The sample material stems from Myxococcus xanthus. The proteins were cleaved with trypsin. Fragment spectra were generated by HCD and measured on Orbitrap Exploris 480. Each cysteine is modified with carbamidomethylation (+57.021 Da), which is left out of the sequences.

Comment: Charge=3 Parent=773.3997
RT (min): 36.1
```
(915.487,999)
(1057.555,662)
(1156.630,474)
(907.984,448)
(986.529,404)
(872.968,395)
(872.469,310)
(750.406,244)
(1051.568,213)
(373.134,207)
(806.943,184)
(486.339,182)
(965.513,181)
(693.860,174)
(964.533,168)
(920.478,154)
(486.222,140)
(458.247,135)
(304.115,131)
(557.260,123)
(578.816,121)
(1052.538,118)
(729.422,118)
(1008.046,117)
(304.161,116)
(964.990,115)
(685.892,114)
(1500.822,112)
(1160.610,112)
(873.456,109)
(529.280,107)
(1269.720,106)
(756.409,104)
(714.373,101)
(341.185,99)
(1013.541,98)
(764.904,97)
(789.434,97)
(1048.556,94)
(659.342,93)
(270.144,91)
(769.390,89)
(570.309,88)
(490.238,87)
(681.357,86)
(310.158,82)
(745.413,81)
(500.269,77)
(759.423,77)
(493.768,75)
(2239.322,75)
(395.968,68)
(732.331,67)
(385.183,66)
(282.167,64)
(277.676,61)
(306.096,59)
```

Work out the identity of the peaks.
304.161 = y2+ +ER; 915.487 = y8+; 458.247 = y8++; 986.529 = y9+ +A; 493.768 = y9++; 1057.555 = y10+ +A; 529.280 = y10++; 1156.630 = y11+ +V; 578.816 = y11++; 1269.720 = y12+ +L; 685.892 = y13++ +T; 750.406 = y14++ +E; 806.943 = y15++ +I; 872.469 = y16++ +M; 907.984 = y17++ +A; 964.533 = y18++ +L; 1008.046 = y19++ +S; 1051.568 = y20++ +S; 304.115 = b3+ +TDS; 570.309 = y11-NH3++; 373.134 = b4-H2O+; 486.222 = b5-H2O+; 557.260 = b6-H2O+; 872.968 = y16++ 13C

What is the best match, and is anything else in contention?
#1 TDSSLAMIETLVAAPGLSKEER, probability 99%

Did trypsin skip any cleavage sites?
Missed sites: 1, after K19.